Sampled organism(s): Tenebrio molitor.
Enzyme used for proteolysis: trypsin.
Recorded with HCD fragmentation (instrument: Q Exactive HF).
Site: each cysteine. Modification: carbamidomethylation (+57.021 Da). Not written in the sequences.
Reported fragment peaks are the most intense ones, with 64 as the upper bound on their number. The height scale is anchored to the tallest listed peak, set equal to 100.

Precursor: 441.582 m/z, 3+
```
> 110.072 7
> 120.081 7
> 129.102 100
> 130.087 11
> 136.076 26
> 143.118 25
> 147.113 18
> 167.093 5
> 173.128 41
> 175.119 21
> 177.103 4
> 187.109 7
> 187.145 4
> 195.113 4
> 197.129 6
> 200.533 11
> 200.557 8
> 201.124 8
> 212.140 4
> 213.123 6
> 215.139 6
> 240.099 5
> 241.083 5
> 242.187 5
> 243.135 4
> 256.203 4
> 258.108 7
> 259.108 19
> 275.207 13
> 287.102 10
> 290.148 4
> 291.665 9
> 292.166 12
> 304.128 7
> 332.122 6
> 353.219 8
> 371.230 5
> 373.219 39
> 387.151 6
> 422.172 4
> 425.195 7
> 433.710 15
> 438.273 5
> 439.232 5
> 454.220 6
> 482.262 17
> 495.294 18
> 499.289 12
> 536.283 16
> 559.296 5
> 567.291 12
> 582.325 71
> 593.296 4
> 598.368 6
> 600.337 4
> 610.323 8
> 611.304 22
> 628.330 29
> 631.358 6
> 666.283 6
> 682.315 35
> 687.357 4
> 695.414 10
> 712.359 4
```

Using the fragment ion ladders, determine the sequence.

A precursor at m/z 441.582 with charge 3+ means a neutral mass of 1321.724 Da.

Reading the y ions from the C-terminus, with water plus a proton (19.018) as the start:
y1 147.113: +128.095 = K
y2 275.207: +128.094 = K
y3 438.273: +163.066 = Y
y4 495.294: +57.021 = G
y5 582.325: +87.031 = S
y6 695.414: +113.089 = L/I
Last y ion to whole peptide (MH+): 627.32 = unidentified residues

From the N-terminus, the b series, with one proton (1.007) as its origin:
b2 242.187: +241.180 = a mass that would fit K + L/I
b3 371.230: +129.043 = E
b4 499.289: +128.059 = Q
b5 628.330: +129.041 = E

These steps get as far as (241.180 Da)EQELSGYKK, leaving the gaps open. Any L could be I.

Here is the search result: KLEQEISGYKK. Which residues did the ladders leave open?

Gap 241.180 -> KL (241.179)
Total: 1321.724 Da calculated, 1321.724 Da from the precursor.

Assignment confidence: 0.99
Interpreted peaks: 147.113 y1, 275.207 y2, 438.273 y3, 495.294 y4, 582.325 y5, 291.665 y5^2+, 695.414 y6, 242.187 b2, 371.230 b3, 499.289 b4, 628.330 b5, 129.102 y1-H2O, 130.087 y1-NH3, 353.219 b3-H2O, 482.262 b4-NH3, 610.323 b5-H2O, 611.304 b5-NH3, 600.337 a5, 387.151 internal EQE, 136.076 immonium Y